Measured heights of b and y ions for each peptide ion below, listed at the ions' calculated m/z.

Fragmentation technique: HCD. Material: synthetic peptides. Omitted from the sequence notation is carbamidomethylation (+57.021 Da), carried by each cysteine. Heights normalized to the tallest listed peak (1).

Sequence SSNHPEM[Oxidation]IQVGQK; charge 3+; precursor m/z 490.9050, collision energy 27
	(147.11,0.179) = y1
	(175.07,0.193) = b2
	(275.17,0.039) = y2
	(280.16,0.031) = y5²⁺
	(326.64,0.069) = b6²⁺
	(332.19,0.572) = y3
	(336.71,0.042) = y6²⁺
	(400.16,0.680) = b7²⁺
	(410.22,0.021) = y7²⁺
	(426.17,0.164) = b4
	(431.26,1.000) = y4
	(456.70,0.131) = b8²⁺
	(520.73,0.148) = b9²⁺
	(523.27,0.225) = y9²⁺
	(559.32,0.522) = y5
	(570.26,0.040) = b10²⁺
	(591.80,0.093) = y10²⁺
	(598.77,0.011) = b11²⁺
	(648.82,0.438) = y11²⁺
	(652.27,0.218) = b6
	(672.40,0.293) = y6
	(692.34,0.458) = y12²⁺
	(799.30,0.755) = b7
	(819.44,0.055) = y7
	(912.39,0.257) = b8
	(948.48,0.024) = y8
	(1040.45,0.083) = b9
	(1045.53,0.185) = y9

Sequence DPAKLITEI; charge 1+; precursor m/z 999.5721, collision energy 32
	(213.09,0.318) = b2
	(284.12,0.562) = b3
	(412.22,0.650) = b4
	(525.30,1.000) = b5
	(638.39,0.447) = b6
	(716.46,0.120) = y6
	(739.43,0.148) = b7
	(868.48,0.083) = b8
	(884.55,0.114) = y8

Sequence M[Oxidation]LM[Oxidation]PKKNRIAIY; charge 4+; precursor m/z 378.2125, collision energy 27
	(182.08,1.000) = y1
	(261.13,0.047) = b2
	(295.17,0.023) = y2
	(344.52,0.006) = b8³⁺
	(382.22,0.021) = b9³⁺
	(405.89,0.238) = b10³⁺
	(408.16,0.042) = b3
	(417.24,0.029) = y10³⁺
	(443.59,0.098) = b11³⁺
	(454.94,0.014) = y11³⁺
	(479.29,0.014) = y4
	(516.28,0.014) = b8²⁺
	(551.84,0.015) = y9²⁺
	(572.82,0.020) = b9²⁺
	(608.34,0.405) = b10²⁺

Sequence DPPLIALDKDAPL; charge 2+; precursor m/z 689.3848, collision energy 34
	(132.10,0.014) = y1
	(213.09,0.368) = b2
	(229.15,1.000) = y2
	(300.19,0.049) = y3
	(310.14,0.522) = b3
	(423.22,0.408) = b4
	(482.28,0.016) = b9²⁺
	(536.31,0.179) = b5
	(583.34,0.017) = y11²⁺
	(607.34,0.156) = b6
	(631.87,0.128) = y12²⁺
	(658.34,0.108) = y6
	(720.43,0.094) = b7
	(771.42,0.094) = y7
	(835.46,0.015) = b8
	(842.46,0.211) = y8
	(955.55,0.138) = y9
	(963.55,0.060) = b9
	(1068.63,0.047) = y10
	(1078.58,0.047) = b10
	(1149.61,0.120) = b11
	(1165.68,0.151) = y11

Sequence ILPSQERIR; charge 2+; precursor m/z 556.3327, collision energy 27
	(175.12,0.089) = y1
	(227.18,0.091) = b2
	(288.20,0.014) = y2
	(324.23,0.003) = b3
	(351.21,0.005) = y5²⁺
	(394.72,0.004) = y6²⁺
	(411.26,0.003) = b4
	(443.25,1.000) = y7²⁺
	(444.30,0.069) = y3
	(499.79,0.149) = y8²⁺
	(573.35,0.009) = y4
	(668.36,0.020) = b6
	(701.41,0.006) = y5
	(788.44,0.018) = y6
	(824.46,0.013) = b7
	(885.49,0.172) = y7
	(937.55,0.041) = b8